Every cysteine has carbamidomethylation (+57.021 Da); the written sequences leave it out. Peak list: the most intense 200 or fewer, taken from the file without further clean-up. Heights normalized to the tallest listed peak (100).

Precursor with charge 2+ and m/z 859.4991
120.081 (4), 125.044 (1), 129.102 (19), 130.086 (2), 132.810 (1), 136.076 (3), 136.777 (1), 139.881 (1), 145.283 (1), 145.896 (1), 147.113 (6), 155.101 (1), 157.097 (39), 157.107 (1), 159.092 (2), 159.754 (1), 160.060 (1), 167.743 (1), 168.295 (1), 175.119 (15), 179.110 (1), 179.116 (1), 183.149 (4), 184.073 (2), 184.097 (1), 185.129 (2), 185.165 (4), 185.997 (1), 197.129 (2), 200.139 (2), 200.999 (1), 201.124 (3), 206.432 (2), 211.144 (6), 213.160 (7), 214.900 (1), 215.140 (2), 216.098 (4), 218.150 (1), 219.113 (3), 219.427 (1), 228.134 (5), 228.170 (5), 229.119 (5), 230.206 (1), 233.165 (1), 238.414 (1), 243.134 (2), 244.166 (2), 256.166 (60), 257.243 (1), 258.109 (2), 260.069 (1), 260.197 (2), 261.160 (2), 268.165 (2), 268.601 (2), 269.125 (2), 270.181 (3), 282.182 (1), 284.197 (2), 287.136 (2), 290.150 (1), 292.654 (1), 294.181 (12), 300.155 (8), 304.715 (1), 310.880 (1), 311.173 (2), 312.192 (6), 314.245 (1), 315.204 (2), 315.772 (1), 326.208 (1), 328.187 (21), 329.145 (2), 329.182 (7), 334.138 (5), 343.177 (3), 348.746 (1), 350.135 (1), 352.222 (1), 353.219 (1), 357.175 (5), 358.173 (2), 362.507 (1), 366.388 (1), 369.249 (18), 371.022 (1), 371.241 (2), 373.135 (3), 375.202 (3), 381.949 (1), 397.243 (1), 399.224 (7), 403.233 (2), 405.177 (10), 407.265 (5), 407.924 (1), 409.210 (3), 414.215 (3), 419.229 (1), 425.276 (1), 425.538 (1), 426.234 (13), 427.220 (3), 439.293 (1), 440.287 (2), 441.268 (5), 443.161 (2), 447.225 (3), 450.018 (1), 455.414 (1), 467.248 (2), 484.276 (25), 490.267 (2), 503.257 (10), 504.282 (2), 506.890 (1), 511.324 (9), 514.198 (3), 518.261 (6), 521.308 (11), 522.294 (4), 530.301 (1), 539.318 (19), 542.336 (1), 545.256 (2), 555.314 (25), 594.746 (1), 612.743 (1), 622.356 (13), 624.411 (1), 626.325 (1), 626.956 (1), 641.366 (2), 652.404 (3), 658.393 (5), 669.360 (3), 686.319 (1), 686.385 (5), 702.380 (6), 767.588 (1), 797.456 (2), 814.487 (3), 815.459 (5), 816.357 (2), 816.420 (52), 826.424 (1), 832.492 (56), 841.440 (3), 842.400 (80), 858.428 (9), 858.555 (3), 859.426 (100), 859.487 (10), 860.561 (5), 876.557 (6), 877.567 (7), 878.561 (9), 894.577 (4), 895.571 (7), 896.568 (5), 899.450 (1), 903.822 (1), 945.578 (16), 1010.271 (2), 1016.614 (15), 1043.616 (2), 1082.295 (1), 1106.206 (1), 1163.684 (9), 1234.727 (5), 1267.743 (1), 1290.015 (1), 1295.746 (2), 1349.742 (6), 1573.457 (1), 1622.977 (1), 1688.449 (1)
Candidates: {"[+43.0058]-LVLDAFALPLTNLFK": "99%"}
Formula: C83H132N18O21
Calculated mass: 1716.9814 Da
Precursor mass error: +1.3 ppm
Explained intensity: 51%
Residues whose order the peaks leave open: P9-L10
Fragment matches: y1 (147.113); y2 (294.181); y3 (407.265); y4 (521.308); y5 (622.356); y7 (832.492); y8 (945.578); y9 (1016.614); y10 (1163.684); y11 (1234.727); y12 (1349.742); b1 (157.097); b2 (256.166); b3 (369.249); b4 (484.276); b5 (555.314); b6 (702.380); y1-NH3 (130.086); y4-NH3 (504.282); y7-H2O (814.487); y7-NH3 (815.459); a1 (129.102); a2 (228.170); LP-CO internal (183.149); AL internal (185.129); VL-CO internal (185.165); LT-H2O internal (197.129); NL-CO internal (200.139); LD-CO internal (201.124); LP internal (211.144); VL internal (213.160); LT internal (215.140); TN internal (216.098); AF internal (219.113); NL internal (228.134); LD internal (229.119); LF-CO internal (233.165); LF internal (261.160); ALP internal (282.182); AFA internal (290.150); LDA internal (300.155); LTN-H2O internal (311.173); PLT internal (312.192); VLD internal (328.187); LTN internal (329.182); DAF internal (334.138); NLF internal (375.202); VLDA internal (399.224); AFAL internal (403.233); DAFA internal (405.177); LPLT internal (425.276); PLTN internal (426.234); LDAF internal (447.225); PLTNL internal (539.318); PLTNLF internal (686.385); imm(F) (120.081)

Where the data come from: organism=Homo sapiens. Conditions of this sample: clinical group: histologically normal; time: adult; material: CD4+ T cells; extract: basic reversed-phase peptide fractionation; method: basic reversed-phase fractionation, LTQ Orbitrap Elite; fraction: 04. Protein cleavage by trypsin. Frag. method: HCD.